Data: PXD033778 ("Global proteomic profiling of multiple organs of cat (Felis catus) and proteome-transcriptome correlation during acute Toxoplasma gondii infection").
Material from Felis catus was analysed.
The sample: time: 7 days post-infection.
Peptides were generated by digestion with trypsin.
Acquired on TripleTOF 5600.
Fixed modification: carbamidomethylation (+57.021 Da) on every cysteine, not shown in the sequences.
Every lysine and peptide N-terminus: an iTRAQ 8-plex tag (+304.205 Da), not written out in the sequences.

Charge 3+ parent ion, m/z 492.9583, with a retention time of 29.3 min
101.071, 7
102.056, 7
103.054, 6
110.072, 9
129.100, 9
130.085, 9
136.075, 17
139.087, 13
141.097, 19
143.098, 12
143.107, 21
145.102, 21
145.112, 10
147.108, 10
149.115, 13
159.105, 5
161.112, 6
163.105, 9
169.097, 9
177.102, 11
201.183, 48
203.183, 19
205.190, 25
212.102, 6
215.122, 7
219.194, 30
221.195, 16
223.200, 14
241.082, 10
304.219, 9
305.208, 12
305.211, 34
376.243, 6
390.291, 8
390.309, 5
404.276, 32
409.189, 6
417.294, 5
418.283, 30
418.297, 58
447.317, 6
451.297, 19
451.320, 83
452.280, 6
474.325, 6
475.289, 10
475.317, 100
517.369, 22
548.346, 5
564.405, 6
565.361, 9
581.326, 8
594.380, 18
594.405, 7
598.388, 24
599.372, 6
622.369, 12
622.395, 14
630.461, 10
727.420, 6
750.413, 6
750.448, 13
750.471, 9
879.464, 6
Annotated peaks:
* 451.320 = y1
* 598.388 = y2
* 418.297 = b1
* 475.317 = b2
* 750.448 = b4
* 101.071 = immonium Q
* 102.056 = immonium E
* 305.211 = cleaved tag
Proposed peptide: LGFQEFK, 0.99
PTMs: only the fixed ones | Elemental formula: C56[13C]14H109N15[15N]2O17 | Bonds covered: 5 of 6 | From protein: EF-hand domain-containing protein (PCYOX1, A0ABI7ZTT2) | Location: 185-191 | Organism: Felis catus | Observed mass: 1475.853 Da | Residues whose order the peaks leave open: F3-Q4